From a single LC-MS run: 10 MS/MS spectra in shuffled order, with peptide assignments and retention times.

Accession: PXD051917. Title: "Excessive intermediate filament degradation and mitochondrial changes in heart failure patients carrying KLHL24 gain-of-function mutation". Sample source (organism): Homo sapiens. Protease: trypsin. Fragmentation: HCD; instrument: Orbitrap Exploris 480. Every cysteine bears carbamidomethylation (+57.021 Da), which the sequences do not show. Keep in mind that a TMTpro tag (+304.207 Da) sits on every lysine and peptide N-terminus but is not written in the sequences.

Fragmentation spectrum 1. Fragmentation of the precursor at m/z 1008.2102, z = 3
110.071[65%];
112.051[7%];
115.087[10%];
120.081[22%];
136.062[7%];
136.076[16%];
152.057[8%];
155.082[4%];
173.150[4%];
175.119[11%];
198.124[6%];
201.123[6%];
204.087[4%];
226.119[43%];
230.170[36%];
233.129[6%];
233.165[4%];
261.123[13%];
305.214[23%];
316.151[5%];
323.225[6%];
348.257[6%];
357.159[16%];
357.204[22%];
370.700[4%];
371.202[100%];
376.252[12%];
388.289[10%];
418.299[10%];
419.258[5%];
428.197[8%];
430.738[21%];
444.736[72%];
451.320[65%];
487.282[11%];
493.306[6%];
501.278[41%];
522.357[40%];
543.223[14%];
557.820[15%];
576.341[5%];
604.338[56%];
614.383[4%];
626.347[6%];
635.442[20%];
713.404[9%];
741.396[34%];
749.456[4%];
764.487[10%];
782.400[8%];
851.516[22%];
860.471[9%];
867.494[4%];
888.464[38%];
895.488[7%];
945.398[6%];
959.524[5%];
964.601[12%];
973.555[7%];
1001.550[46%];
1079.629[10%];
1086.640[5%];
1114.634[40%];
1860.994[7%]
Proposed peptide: NGQHFIIPQMADSSLDLSELAK 99%
Labelled peaks: 110.071 = Imm-H | 120.081 = Imm-F | 198.124 = internal PQ-CO | 201.123 = internal SL | 226.119 = internal PQ | 305.214 = tag ion | 316.151 = internal SLD | 357.159 = internal PQM | 371.202 = b4^2 | 419.258 = b1 | 428.197 = internal PQMA | 444.736 = b5^2 | 451.320 = y1 | 501.278 = b6^2 | 522.357 = y2 | 543.223 = internal PQMAD | 557.820 = b7^2 | 576.341 = a3 | 604.338 = b3 | 635.442 = y3 | 713.404 = a4 | 741.396 = b4 | 764.487 = y4 | 851.516 = y5 | 860.471 = a5 | 888.464 = b5 | 964.601 = y6 | 973.555 = a6 | 1001.550 = b6 | 1079.629 = y7 | 1086.640 = a7 | 1114.634 = b7
Eluted at 120.9 min

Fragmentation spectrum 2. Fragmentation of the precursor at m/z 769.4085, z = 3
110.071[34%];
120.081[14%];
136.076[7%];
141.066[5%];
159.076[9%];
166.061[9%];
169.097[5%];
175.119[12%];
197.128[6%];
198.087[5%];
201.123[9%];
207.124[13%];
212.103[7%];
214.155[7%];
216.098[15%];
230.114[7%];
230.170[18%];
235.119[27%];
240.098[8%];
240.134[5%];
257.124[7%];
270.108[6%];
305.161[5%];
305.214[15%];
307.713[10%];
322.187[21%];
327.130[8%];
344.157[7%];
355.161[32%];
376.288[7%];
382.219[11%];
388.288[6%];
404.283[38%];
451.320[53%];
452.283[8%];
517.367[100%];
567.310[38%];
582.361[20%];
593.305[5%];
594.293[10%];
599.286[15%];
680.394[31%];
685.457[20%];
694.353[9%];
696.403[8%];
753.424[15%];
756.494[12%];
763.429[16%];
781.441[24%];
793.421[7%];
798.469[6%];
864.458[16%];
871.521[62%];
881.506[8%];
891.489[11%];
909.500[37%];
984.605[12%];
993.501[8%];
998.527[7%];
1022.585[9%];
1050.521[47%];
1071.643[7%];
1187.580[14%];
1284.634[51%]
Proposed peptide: FDLTQIPHGEAVTAAEFR 99%
Labelled peaks: 110.071 = Imm-H | 120.081 = Imm-F | 175.119 = y1 | 305.161 = y2-NH3 | 305.214 = tag ion | 322.187 = y2 | 452.283 = b1 | 567.310 = b2 | 593.305 = y5 | 594.293 = y11^2 | 680.394 = b3 | 694.353 = y6 | 763.429 = b4-H2O | 781.441 = b4 | 793.421 = y7 | 864.458 = y8 | 881.506 = a5 | 891.489 = b5-H2O | 909.500 = b5 | 993.501 = y9 | 1022.585 = b6 | 1050.521 = y10 | 1187.580 = y11 | 1284.634 = y12
Eluted at 106.4 min

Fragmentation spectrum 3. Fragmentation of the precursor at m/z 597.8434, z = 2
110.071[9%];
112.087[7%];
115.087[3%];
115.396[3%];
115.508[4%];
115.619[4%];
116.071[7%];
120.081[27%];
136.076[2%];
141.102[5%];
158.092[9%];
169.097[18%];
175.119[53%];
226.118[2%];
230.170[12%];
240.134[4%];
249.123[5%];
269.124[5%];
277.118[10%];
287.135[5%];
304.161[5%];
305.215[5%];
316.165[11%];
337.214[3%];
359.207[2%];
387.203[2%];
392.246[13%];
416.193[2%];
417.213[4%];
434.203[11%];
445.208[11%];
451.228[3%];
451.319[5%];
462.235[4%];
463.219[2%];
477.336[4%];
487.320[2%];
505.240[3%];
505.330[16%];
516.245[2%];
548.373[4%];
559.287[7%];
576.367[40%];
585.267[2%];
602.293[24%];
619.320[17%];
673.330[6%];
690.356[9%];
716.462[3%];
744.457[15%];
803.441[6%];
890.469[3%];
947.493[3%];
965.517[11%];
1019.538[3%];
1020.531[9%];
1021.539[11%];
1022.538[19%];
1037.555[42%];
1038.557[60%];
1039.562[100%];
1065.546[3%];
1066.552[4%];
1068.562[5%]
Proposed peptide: SLAPAFER 99%
Labelled peaks: 112.087 = Imm-R-NH3 | 120.081 = Imm-F | 158.092 = y1-NH3 | 175.119 = y1 | 240.134 = internal APA | 287.135 = y2-NH3 | 304.161 = y2 | 305.215 = tag ion | 316.165 = internal PAF | 387.203 = internal APAF | 392.246 = b1 | 434.203 = y3-NH3 | 445.208 = internal PAFE | 451.228 = y3 | 477.336 = a2 | 487.320 = b2-H2O | 505.240 = y4-NH3 | 505.330 = b2 | 548.373 = a3 | 576.367 = b3 | 602.293 = y5-NH3 | 619.320 = y5 | 673.330 = y6-NH3 | 690.356 = y6 | 716.462 = a5 | 744.457 = b5 | 803.441 = y7
Eluted at 79.7 min

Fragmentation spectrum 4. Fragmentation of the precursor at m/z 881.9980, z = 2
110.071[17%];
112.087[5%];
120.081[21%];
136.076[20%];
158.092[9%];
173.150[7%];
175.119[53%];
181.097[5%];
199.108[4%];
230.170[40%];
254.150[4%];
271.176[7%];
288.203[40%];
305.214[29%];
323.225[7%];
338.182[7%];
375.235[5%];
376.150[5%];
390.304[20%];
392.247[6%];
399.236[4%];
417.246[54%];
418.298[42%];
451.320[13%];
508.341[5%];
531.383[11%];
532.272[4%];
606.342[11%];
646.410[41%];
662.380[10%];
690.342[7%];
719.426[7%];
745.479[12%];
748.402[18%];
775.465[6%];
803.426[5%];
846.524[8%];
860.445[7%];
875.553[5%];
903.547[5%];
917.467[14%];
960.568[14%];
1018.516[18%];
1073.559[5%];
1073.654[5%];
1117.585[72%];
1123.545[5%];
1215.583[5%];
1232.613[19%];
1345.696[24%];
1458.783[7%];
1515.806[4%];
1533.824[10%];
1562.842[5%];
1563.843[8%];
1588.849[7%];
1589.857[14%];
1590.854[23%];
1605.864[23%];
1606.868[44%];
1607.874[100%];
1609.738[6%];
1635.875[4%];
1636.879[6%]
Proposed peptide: LLDVTGGLGTDELR 99%
Labelled peaks: 112.087 = Imm-R-NH3 | 158.092 = y1-NH3 | 175.119 = y1 | 271.176 = y2-NH3 | 288.203 = y2 | 305.214 = tag ion | 390.304 = a1 | 399.236 = y3-H2O | 417.246 = y3 | 418.298 = b1 | 531.383 = b2 | 532.272 = y4 | 646.410 = b3 | 690.342 = y6 | 745.479 = b4 | 803.426 = y7 | 846.524 = b5 | 860.445 = y8 | 875.553 = a6 | 903.547 = b6 | 917.467 = y9 | 960.568 = b7 | 1018.516 = y10 | 1073.654 = b8 | 1117.585 = y11 | 1215.583 = y12-NH3 | 1232.613 = y12 | 1345.696 = y13
Eluted at 112.2 min

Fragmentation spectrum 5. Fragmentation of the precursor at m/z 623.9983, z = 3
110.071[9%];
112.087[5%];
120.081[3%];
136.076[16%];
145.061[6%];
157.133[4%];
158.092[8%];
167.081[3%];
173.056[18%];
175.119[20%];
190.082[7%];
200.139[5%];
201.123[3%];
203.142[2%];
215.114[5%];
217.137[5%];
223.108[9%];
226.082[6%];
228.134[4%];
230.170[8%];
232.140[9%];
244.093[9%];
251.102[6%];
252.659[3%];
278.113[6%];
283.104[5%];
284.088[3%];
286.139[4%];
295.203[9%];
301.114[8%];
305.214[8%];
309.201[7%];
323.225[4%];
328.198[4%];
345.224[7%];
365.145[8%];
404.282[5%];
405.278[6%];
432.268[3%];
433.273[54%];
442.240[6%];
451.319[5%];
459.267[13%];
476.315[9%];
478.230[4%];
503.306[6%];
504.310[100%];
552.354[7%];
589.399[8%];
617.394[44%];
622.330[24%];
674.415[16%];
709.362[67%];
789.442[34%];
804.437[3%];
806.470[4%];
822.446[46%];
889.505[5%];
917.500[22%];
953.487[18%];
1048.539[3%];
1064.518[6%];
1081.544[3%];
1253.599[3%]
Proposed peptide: QAIGDQMLSYNLGR 99%
Labelled peaks: 112.087 = Imm-R-NH3 | 136.076 = Imm-Y | 145.061 = internal GD-CO | 158.092 = y1-NH3 | 173.056 = internal GD | 175.119 = y1 | 200.139 = internal NL-CO | 201.123 = internal LS | 215.114 = y2-NH3 | 223.108 = internal SY-CO | 228.134 = internal NL | 232.140 = y2 | 244.093 = internal DQ | 251.102 = internal SY | 278.113 = internal YN | 286.139 = internal IGD | 301.114 = internal GDQ | 305.214 = tag ion | 328.198 = y3-NH3 | 345.224 = y3 | 365.145 = internal SYN | 405.278 = a1 | 433.273 = b1 | 442.240 = y4-NH3 | 459.267 = y4 | 476.315 = a2 | 478.230 = internal LSYN | 504.310 = b2 | 589.399 = a3 | 617.394 = b3 | 622.330 = y5 | 674.415 = b4 | 709.362 = y6 | 789.442 = b5 | 804.437 = y7-H2O | 822.446 = y7 | 889.505 = a6 | 917.500 = b6 | 953.487 = y8 | 1048.539 = b7 | 1064.518 = y9-NH3 | 1081.544 = y9 | 1253.599 = y11
Eluted at 96.2 min

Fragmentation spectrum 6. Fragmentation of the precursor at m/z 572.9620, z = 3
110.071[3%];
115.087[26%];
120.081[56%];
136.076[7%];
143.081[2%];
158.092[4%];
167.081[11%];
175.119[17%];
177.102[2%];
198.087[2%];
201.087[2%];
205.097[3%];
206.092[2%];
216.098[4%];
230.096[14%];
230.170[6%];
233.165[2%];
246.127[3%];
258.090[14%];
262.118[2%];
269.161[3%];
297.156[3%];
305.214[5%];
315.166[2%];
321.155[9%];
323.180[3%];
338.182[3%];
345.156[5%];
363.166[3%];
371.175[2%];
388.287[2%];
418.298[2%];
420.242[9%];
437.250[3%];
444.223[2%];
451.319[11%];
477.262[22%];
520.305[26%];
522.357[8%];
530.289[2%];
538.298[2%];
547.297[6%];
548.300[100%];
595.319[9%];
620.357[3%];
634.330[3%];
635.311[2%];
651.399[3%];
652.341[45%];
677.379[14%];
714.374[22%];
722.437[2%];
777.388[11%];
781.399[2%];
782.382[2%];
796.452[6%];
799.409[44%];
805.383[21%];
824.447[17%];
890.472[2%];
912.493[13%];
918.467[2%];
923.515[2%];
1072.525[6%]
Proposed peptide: DGAPCIFGGTVYR 99%
Labelled peaks: 120.081 = Imm-F | 136.076 = Imm-Y | 158.092 = y1-NH3 | 175.119 = y1 | 177.102 = internal FG-CO | 198.087 = internal GGT-H2O | 205.097 = internal FG | 216.098 = internal GGT | 230.096 = internal PC-CO | 258.090 = internal PC | 262.118 = internal FGG | 305.214 = tag ion | 315.166 = internal GGTV | 321.155 = y2-NH3 | 338.182 = y2 | 363.166 = internal FGGT | 371.175 = internal PCI | 420.242 = b1 | 437.250 = y3 | 477.262 = b2 | 520.305 = a3 | 530.289 = b3-H2O | 538.298 = y4 | 548.300 = b3 | 595.319 = y5 | 634.330 = y6-H2O | 635.311 = y6-NH3 | 652.341 = y6 | 777.388 = a5 | 781.399 = y7-H2O | 782.382 = y7-NH3 | 799.409 = y7 | 805.383 = b5 | 890.472 = a6 | 912.493 = y8 | 918.467 = b6 | 1072.525 = y9
Eluted at 94.2 min

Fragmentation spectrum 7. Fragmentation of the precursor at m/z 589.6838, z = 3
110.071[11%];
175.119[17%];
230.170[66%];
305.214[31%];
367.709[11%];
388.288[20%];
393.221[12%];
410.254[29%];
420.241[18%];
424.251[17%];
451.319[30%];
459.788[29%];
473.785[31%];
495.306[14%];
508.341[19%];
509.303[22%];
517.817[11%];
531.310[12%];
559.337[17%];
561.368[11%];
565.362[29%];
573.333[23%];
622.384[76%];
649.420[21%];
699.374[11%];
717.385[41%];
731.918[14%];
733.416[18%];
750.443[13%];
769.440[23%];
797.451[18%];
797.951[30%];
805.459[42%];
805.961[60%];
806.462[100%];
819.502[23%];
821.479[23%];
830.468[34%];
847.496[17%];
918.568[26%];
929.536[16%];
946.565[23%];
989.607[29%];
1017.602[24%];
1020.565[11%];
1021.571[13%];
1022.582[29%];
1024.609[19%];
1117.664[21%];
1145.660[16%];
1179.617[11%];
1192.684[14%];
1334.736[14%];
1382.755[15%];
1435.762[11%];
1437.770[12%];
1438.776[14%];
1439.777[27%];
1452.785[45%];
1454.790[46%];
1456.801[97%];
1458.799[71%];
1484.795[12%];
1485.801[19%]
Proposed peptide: DRGTIVAQGGGK 99%
Labelled peaks: 305.214 = tag ion | 367.709 = b4^2 | 420.241 = b1 | 424.251 = b5^2 | 451.319 = y1 | 473.785 = b6^2 | 508.341 = y2 | 509.303 = b7^2 | 565.362 = y3 | 573.333 = b8^2 | 622.384 = y4 | 717.385 = b4-NH3 | 733.416 = y5-NH3 | 750.443 = y5 | 819.502 = a5 | 821.479 = y6 | 830.468 = b5-NH3 | 847.496 = b5 | 918.568 = a6 | 929.536 = b6-NH3 | 946.565 = b6 | 989.607 = a7 | 1017.602 = b7 | 1117.664 = a8 | 1145.660 = b8
Eluted at 58.4 min

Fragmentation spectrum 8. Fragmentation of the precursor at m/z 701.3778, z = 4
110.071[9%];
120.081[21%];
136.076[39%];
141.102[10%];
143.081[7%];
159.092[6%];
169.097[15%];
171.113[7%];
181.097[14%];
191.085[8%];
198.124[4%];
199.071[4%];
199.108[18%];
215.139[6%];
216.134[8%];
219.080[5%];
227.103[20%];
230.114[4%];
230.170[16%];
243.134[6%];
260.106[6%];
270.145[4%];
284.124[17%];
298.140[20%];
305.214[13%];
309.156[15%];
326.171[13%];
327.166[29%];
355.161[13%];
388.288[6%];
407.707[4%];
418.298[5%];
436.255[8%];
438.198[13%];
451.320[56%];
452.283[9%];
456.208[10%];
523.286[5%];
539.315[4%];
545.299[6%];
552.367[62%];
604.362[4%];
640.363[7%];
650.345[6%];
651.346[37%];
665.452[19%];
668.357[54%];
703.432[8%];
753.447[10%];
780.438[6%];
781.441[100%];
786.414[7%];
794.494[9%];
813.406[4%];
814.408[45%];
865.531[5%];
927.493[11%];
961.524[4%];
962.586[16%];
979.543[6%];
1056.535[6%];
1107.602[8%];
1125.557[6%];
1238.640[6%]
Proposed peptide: FSELPTQMFPEGATPAEITK 99%
Labelled peaks: 120.081 = Imm-F | 141.102 = internal PA-CO | 169.097 = internal PA | 171.113 = internal PT-CO | 181.097 = internal PT-H2O | 199.108 = internal PT | 215.139 = internal IT | 227.103 = internal PE | 230.114 = internal TQ | 243.134 = internal EL | 260.106 = internal QM | 270.145 = internal ATP | 284.124 = internal PEG | 298.140 = internal PAE | 305.214 = tag ion | 309.156 = internal PTQ-H2O | 327.166 = internal PTQ | 355.161 = internal PEGA | 451.320 = y1 | 452.283 = b1 | 456.208 = internal PEGAT | 539.315 = b2 | 552.367 = y2 | 640.363 = a3 | 650.345 = b3-H2O | 665.452 = y3 | 668.357 = b3 | 753.447 = a4 | 781.441 = b4 | 794.494 = y4 | 865.531 = y5 | 961.524 = b6-H2O | 962.586 = y6 | 979.543 = b6 | 1107.602 = b7 | 1238.640 = b8
Eluted at 122.9 min

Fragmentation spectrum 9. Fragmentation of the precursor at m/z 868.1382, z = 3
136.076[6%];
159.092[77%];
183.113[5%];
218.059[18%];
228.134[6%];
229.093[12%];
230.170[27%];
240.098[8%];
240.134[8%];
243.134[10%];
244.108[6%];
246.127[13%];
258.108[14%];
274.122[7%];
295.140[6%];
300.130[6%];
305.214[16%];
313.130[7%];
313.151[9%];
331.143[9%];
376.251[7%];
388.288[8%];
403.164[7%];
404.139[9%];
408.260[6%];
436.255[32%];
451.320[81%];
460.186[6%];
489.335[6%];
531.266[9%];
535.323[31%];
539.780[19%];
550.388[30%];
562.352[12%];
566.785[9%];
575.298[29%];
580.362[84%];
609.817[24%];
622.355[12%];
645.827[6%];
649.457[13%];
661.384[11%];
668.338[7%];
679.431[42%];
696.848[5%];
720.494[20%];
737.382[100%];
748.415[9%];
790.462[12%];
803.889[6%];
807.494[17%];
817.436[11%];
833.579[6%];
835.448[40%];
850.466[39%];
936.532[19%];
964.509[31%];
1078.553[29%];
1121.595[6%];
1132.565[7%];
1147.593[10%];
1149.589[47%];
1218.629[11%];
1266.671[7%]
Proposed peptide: ALGDSSPSQAMQEYIAVVK 99%
Labelled peaks: 136.076 = Imm-Y | 295.140 = internal PSQ-H2O | 305.214 = tag ion | 313.151 = internal PSQ | 331.143 = internal QAM | 376.251 = b1 | 451.320 = y1 | 460.186 = internal AMQE | 489.335 = b2 | 550.388 = y2 | 649.457 = y3 | 661.384 = b4 | 720.494 = y4 | 748.415 = b5 | 817.436 = b6-H2O | 833.579 = y5 | 835.448 = b6 | 1147.593 = b9 | 1218.629 = b10
Probably mixed in: MVSDINNAWGCLEQVEK (3+, m/z 867.78): 535.323 = b2 | 580.362 = y2 | 622.355 = b3 | 679.431 = y3 | 737.382 = b4 | 807.494 = y4 | 850.466 = b5 | 936.532 = y5 | 964.509 = b6 | 1078.553 = b7 | 1149.589 = b8 | 1266.671 = y8
Eluted at 118.9 min

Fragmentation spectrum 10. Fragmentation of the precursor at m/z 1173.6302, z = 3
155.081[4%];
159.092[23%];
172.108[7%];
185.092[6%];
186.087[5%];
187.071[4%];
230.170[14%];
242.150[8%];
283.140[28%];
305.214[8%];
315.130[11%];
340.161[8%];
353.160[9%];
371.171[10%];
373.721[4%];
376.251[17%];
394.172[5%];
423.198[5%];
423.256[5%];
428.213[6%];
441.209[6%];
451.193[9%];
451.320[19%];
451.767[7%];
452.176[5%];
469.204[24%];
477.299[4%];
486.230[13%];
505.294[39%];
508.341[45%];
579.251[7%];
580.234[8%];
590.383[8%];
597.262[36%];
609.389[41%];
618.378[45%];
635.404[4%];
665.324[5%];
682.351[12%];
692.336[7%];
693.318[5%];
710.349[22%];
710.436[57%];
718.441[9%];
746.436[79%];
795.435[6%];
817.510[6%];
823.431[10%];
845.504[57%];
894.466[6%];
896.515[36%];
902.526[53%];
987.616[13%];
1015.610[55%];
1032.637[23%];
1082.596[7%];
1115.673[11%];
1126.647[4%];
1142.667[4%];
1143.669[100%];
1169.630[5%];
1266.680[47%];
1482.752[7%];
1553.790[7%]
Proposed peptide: AEIQVGLQPGQGEQLLASEPSWWTTGK 99%
Labelled peaks: 155.081 = internal PG | 159.092 = Imm-W | 185.092 = internal PS | 186.087 = internal GQ | 187.071 = internal GE | 242.150 = internal IQ | 283.140 = internal QPG | 305.214 = tag ion | 315.130 = internal QGE | 340.161 = internal PGQG | 353.160 = internal PSW-H2O | 371.171 = internal PSW | 376.251 = b1 | 428.213 = internal GEQL | 451.320 = y1 | 469.204 = internal PGQGE | 477.299 = a2 | 505.294 = b2 | 508.341 = y2 | 590.383 = a3 | 597.262 = internal PGQGEQ | 609.389 = y3 | 618.378 = b3 | 710.436 = y4 | 718.441 = a4 | 746.436 = b4 | 817.510 = a5 | 845.504 = b5 | 896.515 = y5 | 902.526 = b6 | 987.616 = a7 | 1015.610 = b7 | 1082.596 = y6 | 1115.673 = a8 | 1126.647 = b8-NH3 | 1143.669 = b8 | 1169.630 = y7 | 1266.680 = y8 | 1482.752 = y10 | 1553.790 = y11
Eluted at 127.7 min